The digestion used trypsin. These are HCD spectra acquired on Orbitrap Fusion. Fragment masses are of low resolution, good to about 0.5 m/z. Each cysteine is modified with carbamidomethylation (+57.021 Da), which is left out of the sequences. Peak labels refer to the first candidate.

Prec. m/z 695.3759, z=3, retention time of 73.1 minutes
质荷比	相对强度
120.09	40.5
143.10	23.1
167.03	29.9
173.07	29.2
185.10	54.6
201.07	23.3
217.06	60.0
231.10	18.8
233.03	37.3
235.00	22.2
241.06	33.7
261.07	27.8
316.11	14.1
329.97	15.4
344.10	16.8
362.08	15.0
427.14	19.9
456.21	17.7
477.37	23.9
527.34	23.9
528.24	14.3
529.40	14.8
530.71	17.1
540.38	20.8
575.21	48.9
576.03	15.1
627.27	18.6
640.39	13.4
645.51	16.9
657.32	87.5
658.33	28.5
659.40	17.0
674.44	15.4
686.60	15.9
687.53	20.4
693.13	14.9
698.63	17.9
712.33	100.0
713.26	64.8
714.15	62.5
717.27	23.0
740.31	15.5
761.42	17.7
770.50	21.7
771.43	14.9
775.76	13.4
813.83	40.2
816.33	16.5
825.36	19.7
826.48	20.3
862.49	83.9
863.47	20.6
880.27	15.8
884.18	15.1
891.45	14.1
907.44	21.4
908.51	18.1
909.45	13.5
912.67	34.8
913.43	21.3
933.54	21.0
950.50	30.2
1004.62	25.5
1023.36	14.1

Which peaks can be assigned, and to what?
[(185.10, "y1"), (657.32, "y5"), (770.50, "y6"), (907.44, "y7"), (813.83, "y13(2+)"), (862.49, "y14(2+)"), (575.21, "y14(3+)"), (912.67, "y15(2+)"), (261.07, "b2"), (362.08, "b3"), (950.50, "b16(2+)"), (167.03, "y1-H2O"), (640.39, "y5-NH3"), (344.10, "b3-H2O"), (233.03, "a2"), (658.33, "y5 iso1")]

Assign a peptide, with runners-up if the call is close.
EMTPSILEYLHIPVIYR[Label:13C(6)15N(4)] [0.99]

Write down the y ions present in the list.
y1, y5, y6, y7, y13, y14 and y15.

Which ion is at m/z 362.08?
It is b3 at m/z 362.08: the first 3 residues (EMT), charge 1+.